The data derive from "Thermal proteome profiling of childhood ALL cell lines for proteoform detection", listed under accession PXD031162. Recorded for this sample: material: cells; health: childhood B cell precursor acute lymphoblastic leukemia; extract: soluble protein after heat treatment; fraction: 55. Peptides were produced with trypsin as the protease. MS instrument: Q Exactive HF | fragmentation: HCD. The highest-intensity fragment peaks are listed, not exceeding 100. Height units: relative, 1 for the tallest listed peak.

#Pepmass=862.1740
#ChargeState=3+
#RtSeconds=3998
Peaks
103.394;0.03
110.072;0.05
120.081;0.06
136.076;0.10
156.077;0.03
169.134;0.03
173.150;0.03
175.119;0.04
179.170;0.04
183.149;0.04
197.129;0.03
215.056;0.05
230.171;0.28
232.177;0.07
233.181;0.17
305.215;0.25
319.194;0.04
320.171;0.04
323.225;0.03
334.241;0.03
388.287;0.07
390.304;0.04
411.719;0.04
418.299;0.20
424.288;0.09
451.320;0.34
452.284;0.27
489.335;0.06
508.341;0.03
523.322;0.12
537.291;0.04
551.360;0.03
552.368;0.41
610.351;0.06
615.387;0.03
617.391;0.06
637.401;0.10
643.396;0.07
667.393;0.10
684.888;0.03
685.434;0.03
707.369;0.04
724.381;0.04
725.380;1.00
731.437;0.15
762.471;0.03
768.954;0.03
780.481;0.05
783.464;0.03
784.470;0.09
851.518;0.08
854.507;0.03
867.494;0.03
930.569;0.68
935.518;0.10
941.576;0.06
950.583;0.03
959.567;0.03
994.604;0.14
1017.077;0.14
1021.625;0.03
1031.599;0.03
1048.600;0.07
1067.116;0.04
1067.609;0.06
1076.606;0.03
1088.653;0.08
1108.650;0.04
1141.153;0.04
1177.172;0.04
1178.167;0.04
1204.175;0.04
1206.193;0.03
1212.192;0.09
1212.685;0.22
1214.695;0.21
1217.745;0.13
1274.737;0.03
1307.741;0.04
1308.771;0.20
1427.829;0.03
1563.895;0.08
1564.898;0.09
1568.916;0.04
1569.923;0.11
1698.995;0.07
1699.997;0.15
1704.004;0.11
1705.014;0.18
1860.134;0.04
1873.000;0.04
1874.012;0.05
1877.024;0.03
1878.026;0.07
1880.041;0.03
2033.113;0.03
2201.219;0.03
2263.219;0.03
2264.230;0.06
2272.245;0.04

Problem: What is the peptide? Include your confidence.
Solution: {"(+304.21)-FASDPILYRPVAVALDTK(+304.21)": "near certain"}

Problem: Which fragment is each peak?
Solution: 451.320 = y1 +K(+304.21); 552.368 = y2 +T; 667.393 = y3 +D; 780.481 = y4 +L; 851.518 = y5 +A; 950.583 = y6 +V; 1021.625 = y7 +A; 1217.745 = y9 +PV; 768.954 = y11^2 +YR; 1860.134 = y14 +PIL; 930.569 = y14^2; 1031.599 = y16^2 +SD; 1067.116 = y17^2 +A; 452.284 = b1 +(+304.21)-F; 523.322 = b2 +A; 610.351 = b3 +S; 725.380 = b4 +D; 935.518 = b6 +PI; 1048.600 = b7 +L; 1563.895 = b11; 867.494 = b13^2 +AV; 959.567 = b15^2 +AL; 1017.077 = b16^2 +D; 1067.609 = b17^2 +T; 762.471 = y4-18; 707.369 = b4-18; 424.288 = a1; 169.134 = PV-28 internal; 197.129 = PV internal; 320.171 = YR internal; 551.360 = PVAVAL internal; 643.396 = PILYR internal; 120.081 = imm F; 136.076 = imm Y; 305.215 = whole tag; 1564.898 = b11+i